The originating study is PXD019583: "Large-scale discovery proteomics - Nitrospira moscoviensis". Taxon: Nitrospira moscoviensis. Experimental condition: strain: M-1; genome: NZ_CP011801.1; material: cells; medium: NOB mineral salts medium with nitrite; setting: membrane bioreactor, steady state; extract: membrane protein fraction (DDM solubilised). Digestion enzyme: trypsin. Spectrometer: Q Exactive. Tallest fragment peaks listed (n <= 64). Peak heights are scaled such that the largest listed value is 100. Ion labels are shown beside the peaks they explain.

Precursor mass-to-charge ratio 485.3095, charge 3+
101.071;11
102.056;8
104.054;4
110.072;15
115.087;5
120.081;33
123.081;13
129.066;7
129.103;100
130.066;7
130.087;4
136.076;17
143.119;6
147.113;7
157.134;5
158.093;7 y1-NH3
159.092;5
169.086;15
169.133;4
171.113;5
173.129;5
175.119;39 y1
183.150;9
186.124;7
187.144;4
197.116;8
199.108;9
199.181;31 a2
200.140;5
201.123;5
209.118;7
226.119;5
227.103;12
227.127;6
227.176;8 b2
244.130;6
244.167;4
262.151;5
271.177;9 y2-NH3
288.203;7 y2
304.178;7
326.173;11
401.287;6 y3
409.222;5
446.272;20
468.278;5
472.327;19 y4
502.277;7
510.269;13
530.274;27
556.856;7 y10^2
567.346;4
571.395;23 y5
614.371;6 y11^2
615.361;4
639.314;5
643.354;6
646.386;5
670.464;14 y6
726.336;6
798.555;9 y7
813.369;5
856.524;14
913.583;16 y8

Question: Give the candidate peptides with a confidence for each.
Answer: ILDAKDKVVALIR (confidence 99%)